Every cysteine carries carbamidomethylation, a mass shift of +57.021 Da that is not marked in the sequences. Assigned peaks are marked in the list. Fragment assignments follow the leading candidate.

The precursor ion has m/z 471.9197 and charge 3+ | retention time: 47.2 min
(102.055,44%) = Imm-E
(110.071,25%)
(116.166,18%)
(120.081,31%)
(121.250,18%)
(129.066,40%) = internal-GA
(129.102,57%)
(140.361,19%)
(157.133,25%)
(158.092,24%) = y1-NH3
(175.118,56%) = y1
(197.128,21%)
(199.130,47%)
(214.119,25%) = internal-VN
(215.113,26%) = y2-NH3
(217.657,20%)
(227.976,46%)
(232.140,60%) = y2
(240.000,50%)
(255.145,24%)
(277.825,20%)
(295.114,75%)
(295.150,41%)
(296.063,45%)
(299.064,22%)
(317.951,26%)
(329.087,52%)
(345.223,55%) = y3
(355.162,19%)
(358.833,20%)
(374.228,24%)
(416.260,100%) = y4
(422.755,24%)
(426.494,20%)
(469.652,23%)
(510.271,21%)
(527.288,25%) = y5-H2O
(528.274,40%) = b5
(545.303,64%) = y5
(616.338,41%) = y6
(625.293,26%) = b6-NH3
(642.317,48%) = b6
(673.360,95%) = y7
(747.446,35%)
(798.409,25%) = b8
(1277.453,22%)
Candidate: KVNADNVGAEALGR, 0.99
Explained intensity: 47%
Backbone bonds with an ion: 9 of 13
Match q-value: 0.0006
Protein match: Hemoglobin subunit beta-2 (P11517)
Peptide ends: one end was not made by the enzyme

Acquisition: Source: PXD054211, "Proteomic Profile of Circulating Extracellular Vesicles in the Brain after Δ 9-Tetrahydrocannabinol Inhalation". The biological material was derived from Rattus norvegicus. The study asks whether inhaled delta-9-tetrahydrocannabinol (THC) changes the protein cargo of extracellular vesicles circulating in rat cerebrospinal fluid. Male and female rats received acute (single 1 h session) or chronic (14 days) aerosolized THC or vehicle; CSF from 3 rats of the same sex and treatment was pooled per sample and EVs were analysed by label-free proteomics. Recorded for this sample: strain: Wistar; material: cerebrospinal fluid extracellular vesicles; extract: size-exclusion EV isolation, RIPA lysis, tryptic digest. For digestion, trypsin was used. Acquisition instrument: Q Exactive HF-X.